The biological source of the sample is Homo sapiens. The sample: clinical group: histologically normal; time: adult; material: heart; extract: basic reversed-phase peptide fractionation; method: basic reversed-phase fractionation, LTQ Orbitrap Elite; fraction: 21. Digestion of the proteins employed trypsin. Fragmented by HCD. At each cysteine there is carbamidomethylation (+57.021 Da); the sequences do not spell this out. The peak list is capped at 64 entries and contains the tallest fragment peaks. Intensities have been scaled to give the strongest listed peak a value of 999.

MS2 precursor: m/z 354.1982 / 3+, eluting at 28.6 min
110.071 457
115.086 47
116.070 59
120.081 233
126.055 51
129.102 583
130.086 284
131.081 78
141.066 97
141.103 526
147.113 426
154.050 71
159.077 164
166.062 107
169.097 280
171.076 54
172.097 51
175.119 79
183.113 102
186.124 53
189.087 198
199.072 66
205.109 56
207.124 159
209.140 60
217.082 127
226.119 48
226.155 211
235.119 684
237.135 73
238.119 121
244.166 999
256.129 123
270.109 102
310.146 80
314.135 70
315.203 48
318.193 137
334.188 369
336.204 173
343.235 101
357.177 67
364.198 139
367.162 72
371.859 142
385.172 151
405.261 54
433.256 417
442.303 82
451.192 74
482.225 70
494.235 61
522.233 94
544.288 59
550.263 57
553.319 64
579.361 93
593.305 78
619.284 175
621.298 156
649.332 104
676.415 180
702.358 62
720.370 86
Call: PASEPHVVPK
Probability: 0.99
Mass error: +1.4 ppm; Stretches of unproven order: P1-A2
Fragment annotation: 244.166 y2; 235.119 int. PH; 129.102 y1-H2O; 141.103 a2; 110.071 immonium H; 147.113 y1; 433.256 int. PHVV; 334.188 int. PHV; 130.086 y1-NH3; 169.097 b2; 226.155 y2-H2O; 189.087 int. SE-CO; 676.415 y6; 619.284 b6; 336.204 int. HVV; 159.077 int. AS; 207.124 int. PH-CO; 385.172 b4; 217.082 int. SE; 256.129 b3; 238.119 b3-H2O; 343.235 y3; 141.066 int. AS-H2O; 579.361 y5; 442.303 y4; 310.146 b6++; 131.081 int. AS-CO; 451.192 int. SEPH; 237.135 int. HV; 367.162 b4-H2O; 482.225 b5; 314.135 int. SEP; 357.177 a4; 199.072 int. SE-H2O; 209.140 int. HV-CO